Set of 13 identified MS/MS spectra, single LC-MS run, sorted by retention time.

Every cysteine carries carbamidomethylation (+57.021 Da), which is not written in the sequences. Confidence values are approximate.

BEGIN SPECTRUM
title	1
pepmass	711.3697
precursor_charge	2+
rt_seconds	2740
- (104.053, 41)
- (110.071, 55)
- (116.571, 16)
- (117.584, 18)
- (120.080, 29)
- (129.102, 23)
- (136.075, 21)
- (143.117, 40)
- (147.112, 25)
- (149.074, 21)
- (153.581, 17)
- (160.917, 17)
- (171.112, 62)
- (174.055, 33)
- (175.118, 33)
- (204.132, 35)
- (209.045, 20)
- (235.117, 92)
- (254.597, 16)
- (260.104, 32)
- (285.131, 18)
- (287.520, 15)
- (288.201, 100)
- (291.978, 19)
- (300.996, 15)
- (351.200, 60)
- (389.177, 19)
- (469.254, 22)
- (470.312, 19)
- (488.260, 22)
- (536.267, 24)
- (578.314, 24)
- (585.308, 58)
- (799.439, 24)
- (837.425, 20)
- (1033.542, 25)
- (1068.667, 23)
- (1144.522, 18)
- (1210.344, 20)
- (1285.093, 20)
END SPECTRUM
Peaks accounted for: {"110.07": "H immonium", "120.08": "F immonium", "129.10": "y1-H2O", "143.12": "a2", "147.11": "y1", "171.11": "b2", "204.13": "y2", "235.12": "int(PH)", "285.13": "int(HF)", "351.20": "y3", "389.18": "b3", "488.26": "y4", "536.27": "b9²⁺", "585.31": "y5", "799.44": "y7", "837.43": "b7", "1033.54": "y9"}
Top candidate: VAW[Dioxidation]PHLTPHFGK
ID confidence: high, 90%
Alternatives: n/a

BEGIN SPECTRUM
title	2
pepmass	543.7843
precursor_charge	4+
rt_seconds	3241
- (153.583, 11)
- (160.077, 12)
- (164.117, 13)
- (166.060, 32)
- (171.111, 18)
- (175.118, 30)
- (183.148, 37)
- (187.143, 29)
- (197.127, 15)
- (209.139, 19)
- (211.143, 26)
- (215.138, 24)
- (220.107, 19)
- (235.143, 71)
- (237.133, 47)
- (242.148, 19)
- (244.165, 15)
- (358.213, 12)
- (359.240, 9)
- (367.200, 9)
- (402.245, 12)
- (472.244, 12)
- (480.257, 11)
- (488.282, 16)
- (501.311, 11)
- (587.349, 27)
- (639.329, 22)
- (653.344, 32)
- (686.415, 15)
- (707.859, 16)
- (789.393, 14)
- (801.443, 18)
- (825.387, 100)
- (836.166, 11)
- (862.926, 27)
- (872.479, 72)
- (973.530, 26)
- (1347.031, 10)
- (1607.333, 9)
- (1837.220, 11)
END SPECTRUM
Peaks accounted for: {"175.12": "y1", "209.14": "a2", "237.13": "b2", "358.21": "int(PIF)", "472.24": "y12³⁺", "480.26": "y4", "488.28": "int(QLVF)", "639.33": "y11²⁺", "707.86": "y12²⁺", "789.39": "y13²⁺", "862.93": "y14²⁺"}
Top candidate: VHPIFYHADRDQLVFASR at M+1
ID confidence: high, 90%
Alternatives: n/a

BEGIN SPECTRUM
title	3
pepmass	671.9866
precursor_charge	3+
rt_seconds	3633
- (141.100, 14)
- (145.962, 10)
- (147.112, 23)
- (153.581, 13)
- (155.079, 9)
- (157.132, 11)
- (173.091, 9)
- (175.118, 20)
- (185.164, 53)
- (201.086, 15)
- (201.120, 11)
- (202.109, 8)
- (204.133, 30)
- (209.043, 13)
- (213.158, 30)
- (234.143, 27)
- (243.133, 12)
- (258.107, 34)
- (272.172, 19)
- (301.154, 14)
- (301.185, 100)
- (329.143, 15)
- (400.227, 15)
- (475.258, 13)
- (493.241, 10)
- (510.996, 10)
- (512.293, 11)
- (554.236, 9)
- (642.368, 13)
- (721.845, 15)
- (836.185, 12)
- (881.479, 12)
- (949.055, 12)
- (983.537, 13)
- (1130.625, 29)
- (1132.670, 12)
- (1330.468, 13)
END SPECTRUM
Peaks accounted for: {"147.11": "y1", "173.09": "y3-H2O²⁺", "234.14": "y2", "258.11": "b3", "329.14": "b4", "721.85": "y13²⁺", "881.48": "y8"}
Top candidate: AGEALEGVM[Oxidation]EEGKSFVESK at M+1
ID confidence: high, 90%
Alternatives: n/a

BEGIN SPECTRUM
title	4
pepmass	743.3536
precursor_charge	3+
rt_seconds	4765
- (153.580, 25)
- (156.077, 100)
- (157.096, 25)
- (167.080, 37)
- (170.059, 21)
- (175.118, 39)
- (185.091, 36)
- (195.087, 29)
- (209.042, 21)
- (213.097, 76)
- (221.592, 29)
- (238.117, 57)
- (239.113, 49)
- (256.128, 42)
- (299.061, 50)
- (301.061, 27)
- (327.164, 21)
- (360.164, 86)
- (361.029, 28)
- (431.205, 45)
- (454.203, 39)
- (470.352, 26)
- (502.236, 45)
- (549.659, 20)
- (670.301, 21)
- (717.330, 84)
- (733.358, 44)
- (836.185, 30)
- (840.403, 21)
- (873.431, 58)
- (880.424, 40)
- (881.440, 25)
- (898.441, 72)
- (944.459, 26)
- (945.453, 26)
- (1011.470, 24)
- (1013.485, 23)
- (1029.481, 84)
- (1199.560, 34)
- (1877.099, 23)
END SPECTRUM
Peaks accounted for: {"156.08": "y1", "157.10": "int(GV)", "167.08": "int(PS-H2O)", "185.09": "int(PS)", "195.09": "y2-H2O", "213.10": "y2", "238.12": "int(PSA-H2O)", "239.11": "b2", "256.13": "int(PSA)", "327.16": "int(PSAA)", "360.16": "y3", "431.21": "y4", "454.20": "b4", "502.24": "y5", "717.33": "y8", "733.36": "b7-H2O", "873.43": "y10", "880.42": "b8-H2O", "898.44": "b8", "944.46": "y11", "1011.47": "b9-H2O", "1029.48": "b9", "1199.56": "y14"}
Top candidate: THTNPLSFMPSAAGVGSAAAFGH
ID confidence: very high, 99%
Alternatives: n/a

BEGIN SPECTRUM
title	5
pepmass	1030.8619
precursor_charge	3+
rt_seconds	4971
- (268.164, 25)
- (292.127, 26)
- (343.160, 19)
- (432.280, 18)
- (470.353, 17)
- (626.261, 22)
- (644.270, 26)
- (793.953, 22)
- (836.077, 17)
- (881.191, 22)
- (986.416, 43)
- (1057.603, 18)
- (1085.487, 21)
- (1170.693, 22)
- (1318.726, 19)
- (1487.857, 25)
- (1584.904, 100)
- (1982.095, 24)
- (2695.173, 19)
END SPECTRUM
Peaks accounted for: {"268.16": "int(PGL)", "292.13": "int(QY)", "343.16": "int(VQD)", "432.28": "y4", "626.26": "b6-H2O", "644.27": "b6", "986.42": "b9", "1057.60": "y10", "1085.49": "b10", "1170.69": "y11", "1487.86": "y14", "1584.90": "y15"}
Top candidate: VPCEGTVQDVQYQPGLFLVASRPDATIK at M+2
ID confidence: high, 90%
Alternatives: n/a

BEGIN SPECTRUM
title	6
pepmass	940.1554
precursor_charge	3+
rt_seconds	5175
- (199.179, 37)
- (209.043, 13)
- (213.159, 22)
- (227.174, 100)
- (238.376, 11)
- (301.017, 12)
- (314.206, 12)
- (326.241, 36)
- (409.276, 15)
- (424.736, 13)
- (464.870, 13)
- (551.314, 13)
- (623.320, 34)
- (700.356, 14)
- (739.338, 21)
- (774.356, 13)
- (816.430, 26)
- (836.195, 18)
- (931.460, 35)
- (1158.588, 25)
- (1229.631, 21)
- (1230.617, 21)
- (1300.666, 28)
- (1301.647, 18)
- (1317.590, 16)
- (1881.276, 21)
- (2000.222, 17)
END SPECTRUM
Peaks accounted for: {"199.18": "a2", "213.16": "int(LV)", "227.17": "b2", "314.21": "y3-NH3", "326.24": "b3", "551.31": "y5", "816.43": "y8", "931.46": "y9", "1158.59": "y11", "1229.63": "y12", "1300.67": "y13"}
Top candidate: ILVLTSYAEDNTVVAAVQN[Deamidated]GAHGYALK
ID confidence: high, 90%
Alternatives: n/a

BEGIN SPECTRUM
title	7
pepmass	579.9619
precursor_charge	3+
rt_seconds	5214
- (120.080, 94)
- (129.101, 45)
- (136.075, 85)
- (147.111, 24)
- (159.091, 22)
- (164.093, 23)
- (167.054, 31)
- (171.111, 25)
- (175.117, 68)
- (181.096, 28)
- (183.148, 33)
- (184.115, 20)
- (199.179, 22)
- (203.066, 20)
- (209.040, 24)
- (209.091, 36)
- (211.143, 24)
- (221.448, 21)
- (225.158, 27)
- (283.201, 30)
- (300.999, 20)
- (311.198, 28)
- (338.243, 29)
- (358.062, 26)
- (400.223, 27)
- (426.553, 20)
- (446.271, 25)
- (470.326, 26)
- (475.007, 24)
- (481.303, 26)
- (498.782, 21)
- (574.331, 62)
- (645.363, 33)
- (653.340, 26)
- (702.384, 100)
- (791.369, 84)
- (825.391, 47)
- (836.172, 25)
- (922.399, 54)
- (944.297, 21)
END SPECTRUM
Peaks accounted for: {"136.08": "Y immonium", "175.12": "y1", "446.27": "y4", "574.33": "y6", "645.36": "y7", "702.38": "y8", "791.37": "b7", "922.40": "b8"}
Top candidate: DYRDVAAMLGAGASLAR at M+1
ID confidence: high, 90%
Alternatives: n/a

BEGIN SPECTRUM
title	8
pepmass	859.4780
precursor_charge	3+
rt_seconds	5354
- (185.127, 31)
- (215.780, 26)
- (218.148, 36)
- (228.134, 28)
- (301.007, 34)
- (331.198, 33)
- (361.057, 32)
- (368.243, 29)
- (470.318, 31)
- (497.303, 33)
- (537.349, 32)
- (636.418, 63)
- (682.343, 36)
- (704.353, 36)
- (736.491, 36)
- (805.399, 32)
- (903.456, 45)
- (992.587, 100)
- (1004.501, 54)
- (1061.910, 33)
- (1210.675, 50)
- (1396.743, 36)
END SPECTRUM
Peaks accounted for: {"218.15": "y2", "368.24": "b7²⁺", "537.35": "b5", "636.42": "b6", "992.59": "b9", "1210.68": "y11", "1396.74": "y12"}
Top candidate: RPAVIVVQEWWGLTDHIKDIAK at M+2
ID confidence: high, 90%
Alternatives: n/a

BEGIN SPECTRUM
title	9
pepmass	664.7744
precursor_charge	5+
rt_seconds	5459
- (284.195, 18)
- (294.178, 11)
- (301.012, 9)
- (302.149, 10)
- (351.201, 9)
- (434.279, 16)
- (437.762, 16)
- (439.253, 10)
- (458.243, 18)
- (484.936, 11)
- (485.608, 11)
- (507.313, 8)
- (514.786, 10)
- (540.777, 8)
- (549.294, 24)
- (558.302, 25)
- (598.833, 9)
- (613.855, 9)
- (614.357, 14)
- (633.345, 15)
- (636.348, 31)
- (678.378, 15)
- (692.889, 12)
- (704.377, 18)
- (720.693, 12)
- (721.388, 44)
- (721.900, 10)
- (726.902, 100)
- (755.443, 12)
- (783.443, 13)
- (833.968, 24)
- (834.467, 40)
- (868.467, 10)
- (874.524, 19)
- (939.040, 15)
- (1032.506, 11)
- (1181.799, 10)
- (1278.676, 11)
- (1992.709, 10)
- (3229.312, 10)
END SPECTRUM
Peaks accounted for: {"434.28": "y7²⁺", "458.24": "b8²⁺", "484.94": "y12³⁺", "514.79": "b9²⁺", "549.29": "b10-H2O²⁺", "558.30": "b10²⁺", "598.83": "b11-H2O²⁺", "613.86": "y10²⁺", "614.36": "y10²⁺ 13C", "633.35": "b5", "636.35": "b12²⁺", "678.38": "y11²⁺", "692.89": "b13²⁺", "704.38": "b6", "726.90": "y12²⁺", "783.44": "y13²⁺", "833.97": "y14²⁺", "834.47": "y14²⁺ 13C", "868.47": "b17-NH3²⁺", "939.04": "y16²⁺"}
Top candidate: ERPHLAPNLSVGLGPITLPEMIDRPQLVVR at M+2
ID confidence: high, 90%
Alternatives: n/a

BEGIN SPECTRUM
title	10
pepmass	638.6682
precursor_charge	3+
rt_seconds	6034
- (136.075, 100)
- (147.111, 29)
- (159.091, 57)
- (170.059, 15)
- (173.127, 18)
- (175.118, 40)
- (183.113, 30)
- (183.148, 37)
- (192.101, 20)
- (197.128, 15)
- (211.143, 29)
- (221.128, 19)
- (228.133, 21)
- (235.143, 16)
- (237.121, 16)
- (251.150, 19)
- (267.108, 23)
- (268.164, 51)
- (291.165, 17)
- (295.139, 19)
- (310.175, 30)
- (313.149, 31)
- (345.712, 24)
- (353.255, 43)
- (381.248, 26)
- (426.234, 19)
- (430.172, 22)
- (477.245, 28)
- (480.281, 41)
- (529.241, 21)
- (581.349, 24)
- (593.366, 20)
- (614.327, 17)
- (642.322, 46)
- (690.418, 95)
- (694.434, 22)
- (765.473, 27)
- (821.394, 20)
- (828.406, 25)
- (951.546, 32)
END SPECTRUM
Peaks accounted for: {"136.08": "Y immonium", "147.11": "y1", "159.09": "W immonium", "183.15": "int(PL-CO)", "211.14": "int(PL)", "235.14": "a2", "251.15": "int(HL)", "267.11": "int(EH)", "268.16": "int(PLG)", "310.18": "y2", "345.71": "y6²⁺", "381.25": "int(PLGL)", "430.17": "int(YEH)", "480.28": "y4", "529.24": "b4", "593.37": "y5", "614.33": "a5", "642.32": "b5", "690.42": "y6", "828.41": "b6"}
Top candidate: VYEHLWFTFPLGLYK at M+1
ID confidence: very high, 99%
Alternatives: n/a

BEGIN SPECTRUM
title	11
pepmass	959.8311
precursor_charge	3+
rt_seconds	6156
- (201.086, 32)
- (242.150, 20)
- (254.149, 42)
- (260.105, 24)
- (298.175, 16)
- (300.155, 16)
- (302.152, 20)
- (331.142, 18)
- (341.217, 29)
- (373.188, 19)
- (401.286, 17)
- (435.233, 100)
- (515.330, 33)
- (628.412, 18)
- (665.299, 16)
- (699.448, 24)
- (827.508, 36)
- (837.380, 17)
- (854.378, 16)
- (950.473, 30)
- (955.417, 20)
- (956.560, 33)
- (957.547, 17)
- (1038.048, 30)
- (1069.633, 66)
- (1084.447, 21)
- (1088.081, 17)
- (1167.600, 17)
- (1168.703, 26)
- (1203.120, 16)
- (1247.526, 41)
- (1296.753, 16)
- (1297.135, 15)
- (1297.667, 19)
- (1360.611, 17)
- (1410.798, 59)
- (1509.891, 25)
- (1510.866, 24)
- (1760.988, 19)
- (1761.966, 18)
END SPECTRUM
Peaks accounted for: {"260.11": "int(CV)", "302.15": "int(LGM)", "331.14": "int(ACV)", "341.22": "b4", "373.19": "int(LGMA)", "401.29": "y3", "515.33": "y4", "628.41": "y5", "699.45": "y6", "827.51": "y7", "956.56": "y8", "1038.05": "y19²⁺", "1069.63": "y9", "1167.60": "y21²⁺", "1168.70": "y10", "1203.12": "y22²⁺", "1296.75": "y11", "1297.14": "y24²⁺", "1410.80": "y12", "1760.99": "y16"}
Top candidate: AVLGMACVANEGGHVNQVLEQALNLIR at M+1
ID confidence: very high, 99%
Alternatives: n/a

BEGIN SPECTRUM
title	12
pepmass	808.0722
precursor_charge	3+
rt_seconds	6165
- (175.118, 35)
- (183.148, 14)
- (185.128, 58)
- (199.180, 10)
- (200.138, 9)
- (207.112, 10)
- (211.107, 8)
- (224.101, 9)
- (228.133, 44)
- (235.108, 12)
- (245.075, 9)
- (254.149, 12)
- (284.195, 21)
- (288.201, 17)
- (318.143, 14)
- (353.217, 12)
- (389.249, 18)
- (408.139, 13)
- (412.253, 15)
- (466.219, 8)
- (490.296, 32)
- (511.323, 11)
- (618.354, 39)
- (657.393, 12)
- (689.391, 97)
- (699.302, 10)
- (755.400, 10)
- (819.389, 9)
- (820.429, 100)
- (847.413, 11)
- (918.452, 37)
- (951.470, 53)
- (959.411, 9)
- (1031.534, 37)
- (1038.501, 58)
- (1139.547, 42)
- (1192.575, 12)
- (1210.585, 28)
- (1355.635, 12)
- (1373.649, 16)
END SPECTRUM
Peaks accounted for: {"175.12": "y1", "185.13": "b2", "200.14": "int(VQ-CO)", "207.11": "int(YA-CO)", "228.13": "int(VQ)", "235.11": "int(YA)", "245.08": "int(ED)", "284.20": "b3", "288.20": "y2", "389.25": "y3", "408.14": "int(EDY)", "412.25": "b4", "490.30": "y4", "511.32": "b5", "618.35": "y5", "689.39": "y6", "820.43": "y7", "918.45": "b8", "1031.53": "b9", "1210.59": "parent²⁺"}
Top candidate: AIVQVEDYLYATSM[Oxidation]MAQTTLR at M+2
ID confidence: high, 90%
Alternatives: n/a

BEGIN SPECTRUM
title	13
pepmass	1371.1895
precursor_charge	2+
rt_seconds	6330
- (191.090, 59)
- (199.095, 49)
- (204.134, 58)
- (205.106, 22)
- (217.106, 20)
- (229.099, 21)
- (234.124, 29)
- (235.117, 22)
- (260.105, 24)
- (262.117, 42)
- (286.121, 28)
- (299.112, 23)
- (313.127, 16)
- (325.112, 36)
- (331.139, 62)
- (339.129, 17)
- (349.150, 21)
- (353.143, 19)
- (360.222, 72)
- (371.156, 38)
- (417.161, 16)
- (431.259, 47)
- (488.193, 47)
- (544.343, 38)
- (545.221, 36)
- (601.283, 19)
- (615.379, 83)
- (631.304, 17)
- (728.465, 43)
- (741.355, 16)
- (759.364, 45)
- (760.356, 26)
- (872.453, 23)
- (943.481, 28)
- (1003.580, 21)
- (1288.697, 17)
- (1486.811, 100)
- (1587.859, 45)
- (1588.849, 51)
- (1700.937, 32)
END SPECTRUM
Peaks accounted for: {"204.13": "y2", "229.10": "int(PM)", "234.12": "a2", "260.11": "int(MQ)", "262.12": "b2", "286.12": "int(GPM)", "331.14": "b3-H2O", "349.15": "b3", "360.22": "y4", "371.16": "int(PTGD)", "417.16": "int(GPMM)", "431.26": "y5", "488.19": "int(PMMQ)", "544.34": "y6", "601.28": "int(PMMQI)", "615.38": "y7", "631.30": "int(PTGDLF)", "728.47": "y8", "1003.58": "y10", "1288.70": "y13", "1486.81": "y15", "1587.86": "y16", "1588.85": "y16 13C", "1700.94": "y17"}
Top candidate: NFSFGPMMQITPTGDLFQIALAGVGK at M+1
ID confidence: high, 90%
Alternatives: n/a

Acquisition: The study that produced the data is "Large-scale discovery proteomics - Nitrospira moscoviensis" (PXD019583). organism=Nitrospira moscoviensis. Recorded for this sample: run type: fraction series; strain: M-1; genome: NZ_CP011801.1; material: cells; medium: NOB mineral salts medium with nitrite; setting: membrane bioreactor, steady state; extract: soluble protein fraction, high pH reversed-phase fractionated; fraction: high pH fraction 8. enzyme=trypsin. The data come from Q Exactive.